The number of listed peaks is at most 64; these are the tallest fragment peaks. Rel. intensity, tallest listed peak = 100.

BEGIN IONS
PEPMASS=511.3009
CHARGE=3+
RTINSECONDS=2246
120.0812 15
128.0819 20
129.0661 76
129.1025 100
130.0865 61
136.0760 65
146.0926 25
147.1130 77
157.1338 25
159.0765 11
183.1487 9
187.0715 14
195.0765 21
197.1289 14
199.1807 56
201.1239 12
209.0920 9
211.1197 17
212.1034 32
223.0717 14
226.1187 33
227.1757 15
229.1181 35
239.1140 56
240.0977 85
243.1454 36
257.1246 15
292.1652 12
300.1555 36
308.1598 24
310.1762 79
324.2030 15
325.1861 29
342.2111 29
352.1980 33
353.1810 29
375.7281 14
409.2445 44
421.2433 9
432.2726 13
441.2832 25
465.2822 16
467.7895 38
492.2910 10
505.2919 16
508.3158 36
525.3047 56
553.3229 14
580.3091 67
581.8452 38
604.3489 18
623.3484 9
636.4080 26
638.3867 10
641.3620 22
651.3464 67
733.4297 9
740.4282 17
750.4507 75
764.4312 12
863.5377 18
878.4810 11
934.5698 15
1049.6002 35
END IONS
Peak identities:
y1+	147.1130
y2+	310.1762
y3+	409.2445
y4+	508.3158
y5+	636.4080
y6+	750.4507
y6++	375.7281
y7+	863.5377
y7++	432.2726
y8+	934.5698
y8++	467.7895
y9+	1049.6002
y9++	525.3047
y10++	581.8452
y11++	638.3867
b2+	257.1246
y1-H2O+	129.1025
y1-NH3+	130.0865
y2-H2O+	292.1652
y6-NH3+	733.4297
b2-H2O+	239.1140
b2-NH3+	240.0977
b3-H2O+	352.1980
b3-NH3+	353.1810
b4-H2O+	465.2822
b5-H2O+	580.3091
b6-H2O+	651.3464
b7-H2O+	764.4312
b8-H2O+	878.4810
b10-H2O++	553.3229
a3+	342.2111
prec-H2O+++	505.2919
int(DA-CO)	159.0765
int(DA)	187.0715
int(II-CO)	199.1807
int(ID-CO)	201.1239
int(II)	227.1757
int(ID)	229.1181
int(NK)	243.1454
int(IDA)	300.1555
int(NKVV)	441.2832
Y immonium	136.0760
Proposed sequence: QQIIDAINKVVYK
Chance of being right: 0.99
Runners-up: none
Mods: none | Monoisotopic mass: 1530.8770 Da | Precursor mass error: +2.5 ppm | Intensity explained: 77% | Backbone bonds with an ion: 11 of 12 | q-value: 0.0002 | Measured neutral mass: 1530.881 Da

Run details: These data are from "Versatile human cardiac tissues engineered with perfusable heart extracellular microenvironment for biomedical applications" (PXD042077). Origin (species): Sus scrofa domesticus. The sample: material: decellularized heart extracellular matrix hydrogel. Protein digestion was performed with trypsin. For these measurements the instrument was Q Exactive HF and fragmentation was done by HCD.